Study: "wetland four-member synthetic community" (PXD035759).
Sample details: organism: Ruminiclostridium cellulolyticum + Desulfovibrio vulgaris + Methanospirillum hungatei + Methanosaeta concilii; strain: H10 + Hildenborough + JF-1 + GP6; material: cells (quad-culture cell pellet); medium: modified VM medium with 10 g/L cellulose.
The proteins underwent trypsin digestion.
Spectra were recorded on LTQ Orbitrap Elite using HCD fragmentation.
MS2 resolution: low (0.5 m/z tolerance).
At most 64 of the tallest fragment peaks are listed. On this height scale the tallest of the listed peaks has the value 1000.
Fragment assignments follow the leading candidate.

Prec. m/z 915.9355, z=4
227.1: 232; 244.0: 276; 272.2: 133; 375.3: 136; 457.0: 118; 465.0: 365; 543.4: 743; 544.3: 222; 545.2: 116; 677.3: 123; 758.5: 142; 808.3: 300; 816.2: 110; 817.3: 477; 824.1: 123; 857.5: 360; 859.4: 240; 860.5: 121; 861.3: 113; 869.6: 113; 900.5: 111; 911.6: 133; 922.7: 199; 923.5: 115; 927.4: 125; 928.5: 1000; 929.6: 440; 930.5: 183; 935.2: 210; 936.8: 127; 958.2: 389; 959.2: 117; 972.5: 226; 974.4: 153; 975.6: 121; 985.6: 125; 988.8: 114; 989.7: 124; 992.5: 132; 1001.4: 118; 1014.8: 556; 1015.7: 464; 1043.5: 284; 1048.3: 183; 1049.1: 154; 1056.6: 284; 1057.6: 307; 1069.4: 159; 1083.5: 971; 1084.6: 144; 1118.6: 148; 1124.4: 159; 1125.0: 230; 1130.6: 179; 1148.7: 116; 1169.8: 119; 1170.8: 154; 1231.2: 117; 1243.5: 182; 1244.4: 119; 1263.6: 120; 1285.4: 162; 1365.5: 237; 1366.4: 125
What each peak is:
- y3, 375.3
- y8++, 465.0
- y15++, 817.3
- b26+++, 857.5
- y8, 928.5
- y8 isotope, 929.6
- b19++, 958.2
- b10, 985.6
- y28+++, 988.8
- b20++, 1014.8
- b11, 1056.6
- b22-H2O++, 1118.6
- y10-H2O, 1130.6
- y10, 1148.7
- y11, 1263.6
Ranked matches:
1. ALHM[Oxidation]GGDTSVAPFKDGSLNIPESGN[Deamidated]GYPDILDEAR: 65%
2. ALHM[Oxidation]GGDTSVAPFKDGSLNIPESGNGYPDILDEAR picked at isotope +1: 15%